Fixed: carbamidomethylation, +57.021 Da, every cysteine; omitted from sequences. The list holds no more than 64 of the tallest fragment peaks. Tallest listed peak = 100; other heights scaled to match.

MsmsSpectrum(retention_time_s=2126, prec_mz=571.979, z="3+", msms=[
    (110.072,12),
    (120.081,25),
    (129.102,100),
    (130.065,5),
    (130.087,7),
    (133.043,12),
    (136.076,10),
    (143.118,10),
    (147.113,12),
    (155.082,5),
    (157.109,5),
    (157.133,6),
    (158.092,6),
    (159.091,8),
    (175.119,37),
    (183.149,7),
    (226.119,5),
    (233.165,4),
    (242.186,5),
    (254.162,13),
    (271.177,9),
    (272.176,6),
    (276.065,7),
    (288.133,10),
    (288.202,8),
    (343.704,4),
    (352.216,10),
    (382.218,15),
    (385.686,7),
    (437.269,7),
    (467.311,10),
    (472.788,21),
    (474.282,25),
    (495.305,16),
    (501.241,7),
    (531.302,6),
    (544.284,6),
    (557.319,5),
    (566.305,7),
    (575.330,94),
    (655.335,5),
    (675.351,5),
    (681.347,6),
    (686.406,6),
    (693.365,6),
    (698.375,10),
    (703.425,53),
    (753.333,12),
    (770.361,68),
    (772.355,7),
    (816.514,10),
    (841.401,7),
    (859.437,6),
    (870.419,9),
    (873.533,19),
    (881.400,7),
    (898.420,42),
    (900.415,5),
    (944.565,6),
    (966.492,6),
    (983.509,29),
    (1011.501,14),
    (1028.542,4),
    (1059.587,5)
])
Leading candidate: RPQLCDAGLKTWLR (0.99)
Modifications: only the fixed ones; Monoisotopic mass: 1712.9144 Da
Fragment ions: y1 at 175.119; y2 at 288.202; y3 at 474.282; y4 at 575.330; y5 at 703.425; y5^2 at 352.216; y6 at 816.514; y7 at 873.533; y7^2 at 437.269; y8 at 944.565; y8^2 at 472.788; y9 at 1059.587; b2 at 254.162; b3 at 382.218; b4 at 495.305; b5 at 655.335; b6 at 770.361; b6^2 at 385.686; b7 at 841.401; b8 at 898.420; b9 at 1011.501; y1-H2O at 157.109; y1-NH3 at 158.092; y2-NH3 at 271.177; y4-H2O at 557.319; y5-NH3 at 686.406; y5-NH3^2 at 343.704; b6-NH3 at 753.333; b8-NH3 at 881.400; a4 at 467.311; a8 at 870.419; a9 at 983.509; p-NH3^3 at 566.305; internal PQ at 226.119; internal LK at 242.186; internal CD at 276.065; internal TW at 288.133; imm C(cam) at 133.043; imm W at 159.091

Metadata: The sample: run type: standard. Fragmentation type: HCD. Material: synthetic peptides.